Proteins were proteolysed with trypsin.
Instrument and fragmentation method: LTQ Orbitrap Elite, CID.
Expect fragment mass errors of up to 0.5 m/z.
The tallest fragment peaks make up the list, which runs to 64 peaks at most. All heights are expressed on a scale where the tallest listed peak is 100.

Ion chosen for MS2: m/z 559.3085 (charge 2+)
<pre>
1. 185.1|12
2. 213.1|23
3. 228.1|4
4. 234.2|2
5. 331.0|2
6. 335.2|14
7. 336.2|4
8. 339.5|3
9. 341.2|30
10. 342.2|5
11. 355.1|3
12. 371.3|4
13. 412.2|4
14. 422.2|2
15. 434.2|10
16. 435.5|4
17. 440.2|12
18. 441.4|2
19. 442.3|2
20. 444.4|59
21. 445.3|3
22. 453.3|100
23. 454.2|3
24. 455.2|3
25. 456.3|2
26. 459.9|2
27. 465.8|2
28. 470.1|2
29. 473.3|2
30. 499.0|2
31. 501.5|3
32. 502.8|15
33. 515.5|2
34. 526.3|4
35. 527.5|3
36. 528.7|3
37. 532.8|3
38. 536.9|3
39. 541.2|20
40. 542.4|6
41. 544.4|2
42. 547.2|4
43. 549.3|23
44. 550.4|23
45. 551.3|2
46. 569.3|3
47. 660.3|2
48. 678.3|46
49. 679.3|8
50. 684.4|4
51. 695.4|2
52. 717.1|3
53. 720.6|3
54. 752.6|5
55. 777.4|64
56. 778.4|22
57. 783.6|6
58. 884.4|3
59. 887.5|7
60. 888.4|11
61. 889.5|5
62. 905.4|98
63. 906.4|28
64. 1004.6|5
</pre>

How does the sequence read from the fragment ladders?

In neutral form, the 2+ precursor at m/z 559.3085 has a mass of 1116.602 Da.

Beginning at water plus a proton (19.018), read the y ions from the C-terminus:
y2 234.2: +215.2 = possibly K/Q + S, or N + T
y3 335.2: +101.0 = T
y4 434.2: +99.0 = V
y5 549.3: +115.1 = D
y6 678.3: +129.0 = E
y7 777.4: +99.1 = V
y8 905.4: +128.0 = K/Q
y9 1004.6: +99.2 = V
Last y -> MH+ (whole peptide): 113.0 = L/I

We read the b series from the N-terminus, starting from a proton (1.007):
b2 213.1: +212.1 = possibly D + P, or L/I + V
b3 341.2: +128.1 = K/Q
b4 440.2: +99.0 = V
b5 569.3: +129.1 = E
b6 684.4: +115.1 = D
b7 783.6: +99.2 = V
b8 884.4: +100.8 = T
Remaining mass between the last b ion and MH+ - H2O: 215.2 = possibly K/Q + S, or N + T

These singly charged ions give only part of the sequence: LV(K/Q)VEDVT<215.2>. Any L could be I.

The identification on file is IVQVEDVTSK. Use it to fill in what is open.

215.2 = SK (calculated 215.127)
Peptide mass: 1116.603 Da (calculated).

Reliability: 0.99
Explained peaks:
  234.2 y2
  335.2 y3
  434.2 y4
  549.3 y5
  678.3 y6
  777.4 y7
  905.4 y8
  453.3 y8^2
  1004.6 y9
  502.8 y9^2
  213.1 b2
  341.2 b3
  440.2 b4
  569.3 b5
  684.4 b6
  783.6 b7
  884.4 b8
  660.3 y6-H2O
  887.5 y8-H2O
  888.4 y8-NH3
  444.4 y8-H2O^2
  422.2 b4-H2O
  185.1 a2
  412.2 a4
  541.2 a5
  550.4 prec-H2O^2
  441.4 b4 iso1
  679.3 y6 iso1
  778.4 y7 iso1
  889.5 y8-NH3 iso1
  906.4 y8 iso1